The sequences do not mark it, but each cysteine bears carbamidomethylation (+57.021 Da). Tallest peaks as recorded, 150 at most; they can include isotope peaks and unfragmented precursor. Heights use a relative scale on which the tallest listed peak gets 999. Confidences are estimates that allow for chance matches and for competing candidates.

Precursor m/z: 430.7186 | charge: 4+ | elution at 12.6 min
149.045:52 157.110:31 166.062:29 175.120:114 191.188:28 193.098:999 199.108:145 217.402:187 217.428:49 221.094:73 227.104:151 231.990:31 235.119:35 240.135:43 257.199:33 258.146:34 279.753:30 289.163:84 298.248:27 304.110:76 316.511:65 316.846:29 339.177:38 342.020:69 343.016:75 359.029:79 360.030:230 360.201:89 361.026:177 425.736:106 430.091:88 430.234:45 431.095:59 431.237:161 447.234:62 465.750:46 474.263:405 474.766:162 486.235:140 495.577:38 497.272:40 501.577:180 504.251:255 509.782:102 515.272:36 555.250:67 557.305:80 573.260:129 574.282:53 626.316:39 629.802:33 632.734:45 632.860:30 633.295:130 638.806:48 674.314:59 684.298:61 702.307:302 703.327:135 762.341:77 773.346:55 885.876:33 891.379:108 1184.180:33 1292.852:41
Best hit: ERAESEAPHRPTSPR
Estimated confidence: 0.99
Lower-ranked matches: -
Modified residues: none
Precursor error: +0.3 ppm
Bond coverage: 7 of 14
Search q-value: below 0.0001
Source protein: SH3 domain binding protein 1 (SH3BP1, E1BH11)
Organism: Bos taurus
Residues the ladder does not order: E1-E4, H9-R10, P11-P14
Labelled peaks: 175.120 y1; 557.305 y5; 425.736 y7 2+; 474.263 y8 2+; 316.511 y8 3+; 509.782 y9 2+; 486.235 b4; 573.260 b5; 702.307 b6; 773.346 b7; 157.110 y1-H2O; 465.750 y8-NH3 2+; 339.177 b3-H2O; 555.250 b5-H2O; 684.298 b6-H2O; 674.314 a6; 316.846 y8 3+ isotope; 474.766 y8 2+ isotope
Probably mixed in: GYPEEKKEEEGSANR/4 at m/z 431.45, with 221.094 b2; 289.163 y2; 360.201 y3; 447.234 y4; 504.251 y5; 633.295 y6; 762.341 y7; 891.379 y8

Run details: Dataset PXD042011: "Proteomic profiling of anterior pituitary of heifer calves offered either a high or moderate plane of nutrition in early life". The sample was sourced from Bos taurus. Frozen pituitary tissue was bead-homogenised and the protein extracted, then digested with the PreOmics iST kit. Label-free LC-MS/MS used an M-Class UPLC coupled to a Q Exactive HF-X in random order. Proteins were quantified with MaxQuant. Experimental condition: material: anterior pituitary; time: 21 weeks of age. For digestion, trypsin was used. Spectra were acquired by HCD fragmentation.